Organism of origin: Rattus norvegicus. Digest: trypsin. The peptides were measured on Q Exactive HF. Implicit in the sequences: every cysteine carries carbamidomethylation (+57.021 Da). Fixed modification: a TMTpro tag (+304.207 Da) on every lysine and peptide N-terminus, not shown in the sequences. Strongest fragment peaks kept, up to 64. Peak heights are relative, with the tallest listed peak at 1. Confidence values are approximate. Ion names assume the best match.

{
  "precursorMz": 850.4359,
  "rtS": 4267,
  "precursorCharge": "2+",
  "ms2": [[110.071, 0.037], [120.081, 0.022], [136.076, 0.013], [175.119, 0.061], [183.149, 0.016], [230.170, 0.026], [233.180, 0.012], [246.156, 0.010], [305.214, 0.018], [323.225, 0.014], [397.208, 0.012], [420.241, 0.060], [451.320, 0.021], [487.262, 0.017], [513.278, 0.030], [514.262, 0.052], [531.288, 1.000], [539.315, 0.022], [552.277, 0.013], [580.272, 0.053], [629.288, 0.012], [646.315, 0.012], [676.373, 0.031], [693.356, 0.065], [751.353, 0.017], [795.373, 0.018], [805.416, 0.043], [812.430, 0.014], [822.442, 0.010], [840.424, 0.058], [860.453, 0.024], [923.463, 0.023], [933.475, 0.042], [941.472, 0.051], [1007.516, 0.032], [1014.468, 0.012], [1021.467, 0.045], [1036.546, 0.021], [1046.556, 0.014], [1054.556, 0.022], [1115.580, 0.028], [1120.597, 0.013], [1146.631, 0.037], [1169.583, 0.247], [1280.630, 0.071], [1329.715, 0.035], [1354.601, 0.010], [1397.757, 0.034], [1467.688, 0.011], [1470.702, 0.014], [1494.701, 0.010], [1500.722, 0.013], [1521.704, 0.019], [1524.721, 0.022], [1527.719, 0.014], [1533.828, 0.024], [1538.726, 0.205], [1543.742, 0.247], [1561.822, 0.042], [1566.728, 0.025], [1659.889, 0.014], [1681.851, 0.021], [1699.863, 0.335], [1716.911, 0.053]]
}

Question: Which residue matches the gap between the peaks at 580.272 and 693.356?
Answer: Here the gap is 113.084, a match for leucine or isoleucine (L/I) with its residue mass of 113.084.

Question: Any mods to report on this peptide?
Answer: The answer is no.

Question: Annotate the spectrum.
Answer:
immonium F: 120.081
y1: 175.119
y2: 246.156
cleaved tag: 305.214
b1: 420.241
y5-H2O: 513.278
y5-NH3: 514.262
y5: 531.288
a2: 552.277
b2: 580.272
y6-NH3: 629.288
y6: 646.315
b3: 693.356
a4: 812.430
b4: 840.424
y8: 860.453
b5-H2O: 923.463
b5: 941.472
y9: 1007.516
b6-H2O: 1036.546
b6: 1054.556
y10: 1120.597
b7: 1169.583
y11: 1280.630
parent: 1699.863

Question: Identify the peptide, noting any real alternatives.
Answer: DCIFTIDPSTAR (0.99)

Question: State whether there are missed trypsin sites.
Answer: No site was missed.